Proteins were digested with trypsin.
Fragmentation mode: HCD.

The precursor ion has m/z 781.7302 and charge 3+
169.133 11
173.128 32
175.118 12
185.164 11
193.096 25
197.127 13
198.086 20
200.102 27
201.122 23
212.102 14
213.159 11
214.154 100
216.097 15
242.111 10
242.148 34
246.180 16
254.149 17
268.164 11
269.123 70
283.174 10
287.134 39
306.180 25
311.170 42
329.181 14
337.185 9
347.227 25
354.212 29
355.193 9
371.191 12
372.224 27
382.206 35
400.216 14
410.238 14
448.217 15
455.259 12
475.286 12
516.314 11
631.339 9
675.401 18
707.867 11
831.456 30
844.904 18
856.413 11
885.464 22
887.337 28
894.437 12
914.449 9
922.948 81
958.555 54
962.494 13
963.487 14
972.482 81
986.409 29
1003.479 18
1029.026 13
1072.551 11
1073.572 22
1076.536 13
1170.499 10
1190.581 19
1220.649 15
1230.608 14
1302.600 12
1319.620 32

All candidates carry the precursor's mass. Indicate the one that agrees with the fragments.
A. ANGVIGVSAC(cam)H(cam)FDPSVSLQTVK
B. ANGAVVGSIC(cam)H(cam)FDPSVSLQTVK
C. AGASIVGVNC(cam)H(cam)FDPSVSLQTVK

C, peptide AGASIVGVNC(cam)H(cam)FDPSVSLQTVK. Matching the b and y ions to the spectrum gives 9 for A, 8 for B and 16 for C.

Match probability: 90%
Annotated peaks:
246.180 → y2
347.227 → y3
475.286 → y4
675.401 → y6
958.555 → y9
1073.572 → y10
1220.649 → y11
707.867 → y12 2+
844.904 → y14 2+
894.437 → y15 2+
922.948 → y16 2+
972.482 → y17 2+
1029.026 → y18 2+
200.102 → b3
287.134 → b4
400.216 → b5
269.123 → b4-H2O
382.206 → b5-H2O
372.224 → a5
173.128 → int SI-CO
185.164 → int IV-CO
198.086 → int GAS-H2O
201.122 → int SI
213.159 → int IV
214.154 → int LQ-CO
216.097 → int GAS
242.148 → int LQ
311.170 → int SLQ-H2O
329.181 → int SLQ
371.191 → int PSVS